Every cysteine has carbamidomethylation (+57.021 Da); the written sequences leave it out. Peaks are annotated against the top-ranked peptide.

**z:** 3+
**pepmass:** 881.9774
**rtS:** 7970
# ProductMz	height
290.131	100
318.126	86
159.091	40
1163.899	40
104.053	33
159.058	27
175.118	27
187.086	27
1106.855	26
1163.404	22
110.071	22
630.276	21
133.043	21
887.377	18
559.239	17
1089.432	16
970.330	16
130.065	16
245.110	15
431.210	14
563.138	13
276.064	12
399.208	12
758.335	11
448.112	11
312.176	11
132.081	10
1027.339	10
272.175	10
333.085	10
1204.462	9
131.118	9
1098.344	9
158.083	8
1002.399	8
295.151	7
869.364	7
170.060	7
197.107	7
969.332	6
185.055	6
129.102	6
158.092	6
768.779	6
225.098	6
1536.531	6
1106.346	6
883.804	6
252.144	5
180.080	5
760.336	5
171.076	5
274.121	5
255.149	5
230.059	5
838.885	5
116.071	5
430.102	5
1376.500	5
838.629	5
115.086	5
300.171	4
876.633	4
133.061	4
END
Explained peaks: 175.118 (y1), 312.176 (y2), 399.208 (y3), 559.239 (y4), 630.276 (y5), 758.335 (y6), 887.377 (y7), 1002.399 (y8), 1089.432 (y9), 1204.462 (y10), 1376.500 (y12), 1536.531 (y13), 768.779 (y13^2+), 883.804 (y15^2+), 1027.339 (y18^2+), 1163.899 (y20^2+), 318.126 (b2), 431.210 (b3), 158.092 (y1-17), 295.151 (y2-17), 869.364 (y7-18), 1098.344 (y19-18^2+), 290.131 (a2), 225.098 (internal SH), 272.175 (internal WL-28), 274.121 (internal LC), 276.064 (internal CD), 300.171 (internal WL), 333.085 (internal CDG), 448.112 (internal CDGD), 104.053 (M immonium), 110.071 (H immonium), 133.043 (C(cam) immonium), 159.091 (W immonium)
Plausible peptides:
1. MWLCDGDDDCGDN(deam)SDEQACSHR - 98%
Modifications: deamidation on N13; Calculated mass: 2642.9003 Da; Precursor error: +3.8 ppm; Share of listed intensity explained: 68%; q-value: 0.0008; Precursor neutral mass: 2642.910 Da; Stretches of unproven order: M1-W2, D5-D7, G11-D12

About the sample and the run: Sampled organism(s): Brugia malayi. Sample conditions: material: whole worms; time: adult male; treatment: PNGase F deglycosylation in 18O water; extract: total tryptic peptides (no enrichment). Proteolysis: trypsin. Note that the instrument was Q Exactive.